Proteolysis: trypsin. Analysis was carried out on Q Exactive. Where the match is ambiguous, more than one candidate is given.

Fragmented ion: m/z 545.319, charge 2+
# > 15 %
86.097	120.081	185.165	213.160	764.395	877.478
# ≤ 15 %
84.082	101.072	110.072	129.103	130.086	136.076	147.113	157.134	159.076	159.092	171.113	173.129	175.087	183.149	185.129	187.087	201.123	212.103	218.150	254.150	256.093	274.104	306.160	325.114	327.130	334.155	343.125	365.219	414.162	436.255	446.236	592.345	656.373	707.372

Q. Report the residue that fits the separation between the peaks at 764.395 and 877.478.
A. They sit 113.083 apart, and that matches leucine or isoleucine (L/I) (residue mass 113.084).

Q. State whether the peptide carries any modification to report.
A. No, none.

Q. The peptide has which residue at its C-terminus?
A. K, lysine.

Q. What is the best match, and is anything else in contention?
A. LVLGDGVAFAK (0.99)

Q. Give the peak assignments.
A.
84.08 → K-17 immonium
86.10 → L/I immonium
120.08 → F immonium
129.10 → y1-18
130.09 → y1-17
147.11 → y1
171.11 → internal-LG
185.17 → a2
201.12 → y2-17
213.16 → b2
218.15 → y2
365.22 → y3
436.26 → y4
592.35 → y6
707.37 → y7
764.40 → y8
877.48 → y9

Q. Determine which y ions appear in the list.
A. y1, y2, y3, y4, y6, y7, y8 and y9.